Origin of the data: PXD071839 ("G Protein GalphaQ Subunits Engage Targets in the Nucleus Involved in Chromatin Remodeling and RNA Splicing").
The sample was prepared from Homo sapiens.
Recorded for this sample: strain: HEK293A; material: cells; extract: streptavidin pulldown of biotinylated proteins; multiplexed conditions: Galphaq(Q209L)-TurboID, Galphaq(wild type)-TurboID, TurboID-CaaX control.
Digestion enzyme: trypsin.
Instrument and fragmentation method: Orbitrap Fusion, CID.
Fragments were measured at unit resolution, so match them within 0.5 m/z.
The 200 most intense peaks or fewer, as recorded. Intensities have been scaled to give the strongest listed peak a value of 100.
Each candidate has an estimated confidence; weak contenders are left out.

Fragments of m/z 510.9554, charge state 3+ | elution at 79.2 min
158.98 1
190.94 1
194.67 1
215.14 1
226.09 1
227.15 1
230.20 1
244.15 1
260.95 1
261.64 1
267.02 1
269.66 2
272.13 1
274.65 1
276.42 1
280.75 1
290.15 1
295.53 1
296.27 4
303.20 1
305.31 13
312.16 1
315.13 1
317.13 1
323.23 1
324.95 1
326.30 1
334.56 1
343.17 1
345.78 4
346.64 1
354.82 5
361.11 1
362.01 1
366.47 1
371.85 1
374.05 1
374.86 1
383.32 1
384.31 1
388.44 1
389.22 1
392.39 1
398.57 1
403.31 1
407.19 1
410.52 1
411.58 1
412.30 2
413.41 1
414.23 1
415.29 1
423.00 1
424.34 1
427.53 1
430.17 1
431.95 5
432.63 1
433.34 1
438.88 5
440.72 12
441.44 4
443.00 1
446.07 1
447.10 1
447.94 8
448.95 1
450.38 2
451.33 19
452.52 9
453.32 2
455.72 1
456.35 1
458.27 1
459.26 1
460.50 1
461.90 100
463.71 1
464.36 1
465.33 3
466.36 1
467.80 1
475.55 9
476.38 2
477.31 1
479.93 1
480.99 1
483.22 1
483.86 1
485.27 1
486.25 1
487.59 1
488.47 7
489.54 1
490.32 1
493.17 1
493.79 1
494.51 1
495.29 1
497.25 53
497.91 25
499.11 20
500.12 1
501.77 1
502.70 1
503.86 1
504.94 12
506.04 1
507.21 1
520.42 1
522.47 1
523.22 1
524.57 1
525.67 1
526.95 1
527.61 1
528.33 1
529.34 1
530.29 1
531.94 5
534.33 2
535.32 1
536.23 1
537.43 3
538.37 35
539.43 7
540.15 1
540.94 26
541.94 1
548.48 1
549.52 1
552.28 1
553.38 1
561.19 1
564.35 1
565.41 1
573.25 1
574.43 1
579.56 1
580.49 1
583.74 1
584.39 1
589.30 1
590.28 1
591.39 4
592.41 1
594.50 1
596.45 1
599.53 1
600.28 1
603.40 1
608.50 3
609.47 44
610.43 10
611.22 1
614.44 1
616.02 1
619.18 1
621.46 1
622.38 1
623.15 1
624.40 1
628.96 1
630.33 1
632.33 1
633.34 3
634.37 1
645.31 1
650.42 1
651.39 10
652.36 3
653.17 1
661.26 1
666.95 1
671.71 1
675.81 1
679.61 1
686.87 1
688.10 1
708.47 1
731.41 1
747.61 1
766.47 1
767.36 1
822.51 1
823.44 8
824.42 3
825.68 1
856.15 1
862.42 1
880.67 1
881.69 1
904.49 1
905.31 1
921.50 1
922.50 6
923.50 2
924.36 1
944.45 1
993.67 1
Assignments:
  451.33 y1 +K(tmtpro)
  538.37 y2 +S
  609.47 y3 +A
  305.31 y3(2+)
  354.82 y4(2+) +V
  440.72 y6(2+) +N(deam)G
  465.33 b1 +(tmtpro)-C(cam)
  651.39 b3 +SV
  823.44 b5 +N(deam)G
  412.30 b5(2+)
  922.50 b6 +V
  461.90 b6(2+)
  497.25 b7(2+) +A
  540.94 b8(2+) +S
  591.39 y3-H2O
  345.78 y4-H2O(2+)
  431.95 y6-H2O(2+)
  633.34 b3-H2O
  488.47 b7-H2O(2+)
  531.94 b8-H2O(2+)
  504.94 parent-H2O(3+)
  466.36 b1+i
  539.43 y2+i
  592.41 y3-H2O+i
  610.43 y3+i
  634.37 b3-H2O+i
  652.36 b3+i
  824.42 b5+i
  923.50 b6+i
Call: (tmtpro)-C(cam)SVN(deam)GVASK(tmtpro) 95%
Theoretical neutral mass: 1529.8369 Da; Error: +4.9 ppm